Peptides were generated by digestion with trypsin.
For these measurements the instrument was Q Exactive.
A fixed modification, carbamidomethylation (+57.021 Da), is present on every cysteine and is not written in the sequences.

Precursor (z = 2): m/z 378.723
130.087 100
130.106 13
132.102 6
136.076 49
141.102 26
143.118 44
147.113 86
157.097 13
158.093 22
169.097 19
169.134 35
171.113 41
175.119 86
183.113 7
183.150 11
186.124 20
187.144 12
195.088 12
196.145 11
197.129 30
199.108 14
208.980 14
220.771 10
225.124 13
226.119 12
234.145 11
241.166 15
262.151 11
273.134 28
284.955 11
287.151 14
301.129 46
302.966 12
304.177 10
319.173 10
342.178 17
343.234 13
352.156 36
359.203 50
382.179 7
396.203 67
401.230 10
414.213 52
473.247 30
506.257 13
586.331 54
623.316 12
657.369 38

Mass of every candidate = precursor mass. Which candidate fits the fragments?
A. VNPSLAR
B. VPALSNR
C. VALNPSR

Candidate C: VALNPSR.

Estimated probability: 0.99
Fragment ions:
mz,ion
143.118,a2
158.093,y1-NH3
171.113,b2
175.119,y1
262.151,y2
342.178,y3-NH3
359.203,y3
473.247,y4
586.331,y5
657.369,y6